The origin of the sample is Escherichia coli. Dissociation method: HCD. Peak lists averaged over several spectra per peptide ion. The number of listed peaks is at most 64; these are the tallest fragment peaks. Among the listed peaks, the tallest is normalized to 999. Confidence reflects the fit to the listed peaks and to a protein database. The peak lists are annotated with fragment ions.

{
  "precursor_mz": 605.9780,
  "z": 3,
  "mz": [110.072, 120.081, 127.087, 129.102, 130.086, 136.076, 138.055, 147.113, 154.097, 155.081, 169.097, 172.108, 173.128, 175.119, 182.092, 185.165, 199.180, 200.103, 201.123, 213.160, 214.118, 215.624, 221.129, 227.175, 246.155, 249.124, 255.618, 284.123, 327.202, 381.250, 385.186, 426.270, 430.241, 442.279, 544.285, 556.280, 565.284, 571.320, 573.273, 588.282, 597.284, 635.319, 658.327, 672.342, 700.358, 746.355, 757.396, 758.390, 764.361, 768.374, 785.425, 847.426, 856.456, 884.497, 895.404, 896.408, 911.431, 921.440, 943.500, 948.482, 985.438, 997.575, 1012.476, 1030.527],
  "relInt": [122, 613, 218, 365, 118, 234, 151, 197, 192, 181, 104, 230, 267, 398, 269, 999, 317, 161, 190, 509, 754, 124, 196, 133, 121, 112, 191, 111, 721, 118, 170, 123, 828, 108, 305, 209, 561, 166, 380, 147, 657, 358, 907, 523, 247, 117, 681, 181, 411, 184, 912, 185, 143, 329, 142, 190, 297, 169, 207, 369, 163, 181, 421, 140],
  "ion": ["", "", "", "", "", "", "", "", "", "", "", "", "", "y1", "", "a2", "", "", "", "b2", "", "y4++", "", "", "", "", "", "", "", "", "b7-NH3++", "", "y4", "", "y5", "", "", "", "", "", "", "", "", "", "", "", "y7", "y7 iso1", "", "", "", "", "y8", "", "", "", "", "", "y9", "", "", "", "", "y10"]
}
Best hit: IVT[+43.0058]EGDKSSVVNNPTGR [0.99]
Elemental formula: C74H126N24O29
Share of listed intensity explained: 24%
Cleavages seen: 8 of 16
Source protein: Stationary-phase-induced ribosome-associated protein (sra, P68191)
Species: Escherichia coli